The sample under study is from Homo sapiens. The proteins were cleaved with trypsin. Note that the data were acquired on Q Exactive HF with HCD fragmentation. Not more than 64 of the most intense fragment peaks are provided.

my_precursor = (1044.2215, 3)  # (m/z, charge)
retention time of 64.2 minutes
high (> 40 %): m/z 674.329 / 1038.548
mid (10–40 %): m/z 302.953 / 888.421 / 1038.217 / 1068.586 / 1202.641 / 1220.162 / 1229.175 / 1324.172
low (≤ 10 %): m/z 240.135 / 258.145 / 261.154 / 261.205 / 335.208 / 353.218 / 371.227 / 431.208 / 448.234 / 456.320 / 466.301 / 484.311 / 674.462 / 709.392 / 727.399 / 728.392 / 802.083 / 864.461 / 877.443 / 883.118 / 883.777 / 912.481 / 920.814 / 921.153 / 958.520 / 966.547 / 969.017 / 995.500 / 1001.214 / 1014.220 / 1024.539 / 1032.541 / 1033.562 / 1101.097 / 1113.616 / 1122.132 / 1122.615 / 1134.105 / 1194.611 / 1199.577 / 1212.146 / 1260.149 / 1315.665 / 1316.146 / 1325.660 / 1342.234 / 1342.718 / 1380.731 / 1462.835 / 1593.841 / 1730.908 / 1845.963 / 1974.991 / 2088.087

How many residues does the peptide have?
A total of 26 residues.

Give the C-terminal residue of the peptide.
Arginine, R.

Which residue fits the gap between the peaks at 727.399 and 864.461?
Subtraction gives 137.062, which matches the residue mass of histidine (H) (137.059).

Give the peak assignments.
[(448.234, "y3 +C(cam)LR"), (674.329, "y5 +PE"), (888.421, "y7 +VD"), (1199.577, "y10 +PVD"), (912.481, "y15(2+)"), (969.017, "y16(2+) +L"), (1068.586, "y18(2+) +AK"), (1134.105, "y19(2+) +M"), (1202.641, "y20(2+) +H"), (1260.149, "y21(2+) +D"), (1324.172, "y22(2+) +Q"), (1380.731, "y23(2+) +I"), (920.814, "y23(3+)"), (1001.214, "y25(3+) +KL"), (258.145, "b2 +EK"), (371.227, "b3 +L"), (484.311, "b4 +I"), (727.399, "b6 +QD"), (864.461, "b7 +H"), (995.500, "b8 +M"), (966.547, "b16(2+)"), (1122.132, "b19(2+) +PVD"), (1229.175, "b21(2+) +VD"), (1342.234, "b23(2+) +PE"), (431.208, "y3-17"), (1024.539, "y17-17(2+)"), (1315.665, "y22-17(2+)"), (240.135, "b2-18"), (353.218, "b3-18"), (466.301, "b4-18"), (709.392, "b6-18"), (1113.616, "b19-17(2+)"), (1220.162, "b21-18(2+)"), (456.320, "a4"), (1038.217, "precursor-18(3+)"), (1038.548, "precursor-17(3+)"), (921.153, "y23(3+) iso1")]

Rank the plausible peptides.
EKLIQDHMAKLQLNLRPVDVDPEC(cam)LR
Match confidence: 0.99